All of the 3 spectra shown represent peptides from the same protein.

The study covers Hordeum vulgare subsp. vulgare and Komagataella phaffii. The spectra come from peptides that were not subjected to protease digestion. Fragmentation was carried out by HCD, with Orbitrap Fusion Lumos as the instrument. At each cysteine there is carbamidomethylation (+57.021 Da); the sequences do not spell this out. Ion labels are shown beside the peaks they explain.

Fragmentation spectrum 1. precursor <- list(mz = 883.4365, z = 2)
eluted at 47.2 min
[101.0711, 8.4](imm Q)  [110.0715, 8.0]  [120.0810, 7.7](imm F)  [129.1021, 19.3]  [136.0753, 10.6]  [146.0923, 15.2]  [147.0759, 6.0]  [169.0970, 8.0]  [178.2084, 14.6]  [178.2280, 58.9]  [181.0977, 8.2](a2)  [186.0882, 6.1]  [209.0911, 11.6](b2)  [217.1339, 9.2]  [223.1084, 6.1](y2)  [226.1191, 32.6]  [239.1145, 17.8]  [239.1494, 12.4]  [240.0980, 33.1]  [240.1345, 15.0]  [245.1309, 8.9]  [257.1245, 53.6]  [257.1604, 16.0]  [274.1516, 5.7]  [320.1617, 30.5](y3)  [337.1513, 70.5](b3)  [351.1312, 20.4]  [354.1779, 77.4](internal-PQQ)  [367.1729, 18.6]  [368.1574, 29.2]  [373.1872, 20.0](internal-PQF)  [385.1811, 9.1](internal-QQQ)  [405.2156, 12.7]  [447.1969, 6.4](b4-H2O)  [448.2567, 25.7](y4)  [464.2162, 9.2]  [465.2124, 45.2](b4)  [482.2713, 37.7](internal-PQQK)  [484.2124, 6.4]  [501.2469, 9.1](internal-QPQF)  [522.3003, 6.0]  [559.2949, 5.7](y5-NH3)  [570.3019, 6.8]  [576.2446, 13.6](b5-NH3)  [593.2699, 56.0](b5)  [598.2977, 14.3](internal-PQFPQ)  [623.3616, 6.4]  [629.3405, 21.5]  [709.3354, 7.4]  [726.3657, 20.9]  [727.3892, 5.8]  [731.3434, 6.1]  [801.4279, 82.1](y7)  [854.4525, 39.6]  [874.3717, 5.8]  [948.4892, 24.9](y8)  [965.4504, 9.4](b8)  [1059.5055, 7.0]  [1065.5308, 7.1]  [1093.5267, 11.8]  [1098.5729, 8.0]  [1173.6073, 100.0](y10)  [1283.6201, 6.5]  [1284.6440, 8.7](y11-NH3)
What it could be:
* [Gln->pyro-Glu]-QPQQQPQFPQQKPFG [99%]

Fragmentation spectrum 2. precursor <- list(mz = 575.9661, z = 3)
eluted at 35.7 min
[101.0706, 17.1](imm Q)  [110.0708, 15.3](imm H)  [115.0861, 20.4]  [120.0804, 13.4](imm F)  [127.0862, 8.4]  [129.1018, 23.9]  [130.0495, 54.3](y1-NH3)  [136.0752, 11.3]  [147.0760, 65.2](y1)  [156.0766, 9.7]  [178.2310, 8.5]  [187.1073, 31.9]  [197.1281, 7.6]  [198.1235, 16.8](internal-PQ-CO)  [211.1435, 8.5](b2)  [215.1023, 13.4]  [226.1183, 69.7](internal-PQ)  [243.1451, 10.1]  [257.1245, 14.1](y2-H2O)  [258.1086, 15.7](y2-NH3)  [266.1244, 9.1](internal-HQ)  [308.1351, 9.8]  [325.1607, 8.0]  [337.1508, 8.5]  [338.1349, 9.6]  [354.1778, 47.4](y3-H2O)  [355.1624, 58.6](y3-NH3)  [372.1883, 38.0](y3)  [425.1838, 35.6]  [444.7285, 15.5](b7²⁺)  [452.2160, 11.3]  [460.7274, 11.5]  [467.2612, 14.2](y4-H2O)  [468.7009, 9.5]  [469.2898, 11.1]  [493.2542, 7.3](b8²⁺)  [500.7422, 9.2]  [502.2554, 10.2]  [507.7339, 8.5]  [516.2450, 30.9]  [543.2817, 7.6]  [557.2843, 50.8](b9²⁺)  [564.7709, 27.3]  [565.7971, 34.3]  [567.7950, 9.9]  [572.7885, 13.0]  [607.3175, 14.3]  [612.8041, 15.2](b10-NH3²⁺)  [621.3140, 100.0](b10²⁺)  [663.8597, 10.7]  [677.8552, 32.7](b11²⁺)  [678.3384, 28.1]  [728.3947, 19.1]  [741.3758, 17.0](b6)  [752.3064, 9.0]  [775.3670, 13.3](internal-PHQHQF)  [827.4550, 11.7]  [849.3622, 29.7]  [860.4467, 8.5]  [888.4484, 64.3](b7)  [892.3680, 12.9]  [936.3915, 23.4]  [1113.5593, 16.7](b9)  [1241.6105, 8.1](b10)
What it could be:
* LPHQHQFPQQLPQQ [98%]

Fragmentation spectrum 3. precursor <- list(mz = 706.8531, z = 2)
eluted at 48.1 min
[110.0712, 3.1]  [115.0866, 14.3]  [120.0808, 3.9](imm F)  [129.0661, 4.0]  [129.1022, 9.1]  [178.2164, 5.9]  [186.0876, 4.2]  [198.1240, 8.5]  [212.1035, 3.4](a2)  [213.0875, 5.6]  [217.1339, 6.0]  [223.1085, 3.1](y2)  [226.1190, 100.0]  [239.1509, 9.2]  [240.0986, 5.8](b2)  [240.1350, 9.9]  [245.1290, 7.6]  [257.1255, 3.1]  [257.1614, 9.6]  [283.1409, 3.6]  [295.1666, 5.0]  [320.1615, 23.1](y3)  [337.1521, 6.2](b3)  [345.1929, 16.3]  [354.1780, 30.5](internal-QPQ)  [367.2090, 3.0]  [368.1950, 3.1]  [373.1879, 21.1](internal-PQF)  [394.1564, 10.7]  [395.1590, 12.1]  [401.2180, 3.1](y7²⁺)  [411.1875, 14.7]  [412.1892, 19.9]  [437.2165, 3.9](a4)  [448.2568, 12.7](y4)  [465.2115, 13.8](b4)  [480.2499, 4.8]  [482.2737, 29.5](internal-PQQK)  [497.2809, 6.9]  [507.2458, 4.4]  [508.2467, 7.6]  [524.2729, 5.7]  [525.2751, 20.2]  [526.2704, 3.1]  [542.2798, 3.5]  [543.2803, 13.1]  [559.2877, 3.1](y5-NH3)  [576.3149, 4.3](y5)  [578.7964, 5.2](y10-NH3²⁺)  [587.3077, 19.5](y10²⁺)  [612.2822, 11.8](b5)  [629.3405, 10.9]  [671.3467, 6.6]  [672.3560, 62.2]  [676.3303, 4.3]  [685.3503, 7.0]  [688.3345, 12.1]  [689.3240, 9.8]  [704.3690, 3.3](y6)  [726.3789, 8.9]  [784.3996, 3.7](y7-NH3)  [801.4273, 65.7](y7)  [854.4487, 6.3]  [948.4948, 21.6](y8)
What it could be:
* [Gln->pyro-Glu]-QQPQFPQQKPFG [99%]

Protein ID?
Bifunctional inhibitor/plant lipid transfer protein/seed storage helical domain-containing protein (A0A8I6W3I6, Hordeum vulgare).

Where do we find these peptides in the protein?
LPHQHQFPQQLPQQ (76-89), QPQQQPQFPQQKPFG (98-112), QQPQFPQQKPFG (101-112).

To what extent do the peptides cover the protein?
11% of the sequence (29 out of 274 residues).